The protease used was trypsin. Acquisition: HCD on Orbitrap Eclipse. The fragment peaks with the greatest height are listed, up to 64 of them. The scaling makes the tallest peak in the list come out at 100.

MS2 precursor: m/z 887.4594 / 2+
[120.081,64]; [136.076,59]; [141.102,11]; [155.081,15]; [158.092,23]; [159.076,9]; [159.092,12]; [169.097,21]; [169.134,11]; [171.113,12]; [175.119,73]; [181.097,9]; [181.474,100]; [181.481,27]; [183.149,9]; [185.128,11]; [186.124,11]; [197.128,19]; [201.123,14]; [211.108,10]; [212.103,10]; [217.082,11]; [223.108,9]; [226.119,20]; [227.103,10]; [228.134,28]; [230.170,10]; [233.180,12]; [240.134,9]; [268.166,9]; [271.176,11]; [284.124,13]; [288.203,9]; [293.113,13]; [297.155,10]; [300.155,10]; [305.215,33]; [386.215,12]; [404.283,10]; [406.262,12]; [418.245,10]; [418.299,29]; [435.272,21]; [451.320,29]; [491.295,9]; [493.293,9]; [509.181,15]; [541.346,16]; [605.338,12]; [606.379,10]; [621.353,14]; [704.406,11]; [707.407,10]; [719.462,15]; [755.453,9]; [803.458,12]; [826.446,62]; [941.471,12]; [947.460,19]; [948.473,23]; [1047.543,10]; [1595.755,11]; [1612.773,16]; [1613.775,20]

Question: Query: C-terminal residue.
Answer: R = arginine.

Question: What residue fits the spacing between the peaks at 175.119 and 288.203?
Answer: The observed gap, 113.084, agrees with the residue mass of leucine or isoleucine (L/I), 113.084.

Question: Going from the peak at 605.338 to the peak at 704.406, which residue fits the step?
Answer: Spacing 99.068 -> valine (V), residue mass 99.068.

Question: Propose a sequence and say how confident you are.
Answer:
* (tmtpro)-WNVEDVYEFIR (confident, 99%)

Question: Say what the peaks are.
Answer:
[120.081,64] [imm. F]; [136.076,59] [imm. Y]; [141.102,11] [unassigned]; [155.081,15] [unassigned]; [158.092,23] [y1-NH3]; [159.076,9] [unassigned]; [159.092,12] [imm. W]; [169.097,21] [unassigned]; [169.134,11] [unassigned]; [171.113,12] [unassigned]; [175.119,73] [y1]; [181.097,9] [unassigned]; [181.474,100] [unassigned]; [181.481,27] [unassigned]; [183.149,9] [unassigned]; [185.128,11] [unassigned]; [186.124,11] [unassigned]; [197.128,19] [unassigned]; [201.123,14] [unassigned]; [211.108,10] [unassigned]; [212.103,10] [unassigned]; [217.082,11] [unassigned]; [223.108,9] [unassigned]; [226.119,20] [unassigned]; [227.103,10] [unassigned]; [228.134,28] [unassigned]; [230.170,10] [unassigned]; [233.180,12] [unassigned]; [240.134,9] [unassigned]; [268.166,9] [unassigned]; [271.176,11] [y2-NH3]; [284.124,13] [unassigned]; [288.203,9] [y2]; [293.113,13] [unassigned]; [297.155,10] [unassigned]; [300.155,10] [unassigned]; [305.215,33] [tag ion]; [386.215,12] [unassigned]; [404.283,10] [unassigned]; [406.262,12] [unassigned]; [418.245,10] [y3-NH3]; [418.299,29] [unassigned]; [435.272,21] [y3]; [451.320,29] [unassigned]; [491.295,9] [b1]; [493.293,9] [unassigned]; [509.181,15] [unassigned]; [541.346,16] [unassigned]; [605.338,12] [b2]; [606.379,10] [unassigned]; [621.353,14] [unassigned]; [704.406,11] [b3]; [707.407,10] [unassigned]; [719.462,15] [unassigned]; [755.453,9] [unassigned]; [803.458,12] [unassigned]; [826.446,62] [y6]; [941.471,12] [y7]; [947.460,19] [unassigned]; [948.473,23] [b5]; [1047.543,10] [b6]; [1595.755,11] [unassigned]; [1612.773,16] [unassigned]; [1613.775,20] [unassigned]

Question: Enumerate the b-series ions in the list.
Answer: b1, b2, b3, b5 and b6.

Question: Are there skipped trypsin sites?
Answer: No.

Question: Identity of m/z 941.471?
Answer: m/z 941.471 is assigned as y7, that is, the last 7 residues (DVYEFIR), charge 1+.

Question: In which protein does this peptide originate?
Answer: Polyhomeotic-like protein 2 (PHC2, Q8IXK0, Homo sapiens), residues 794 to 804 (shared; other genes: 1).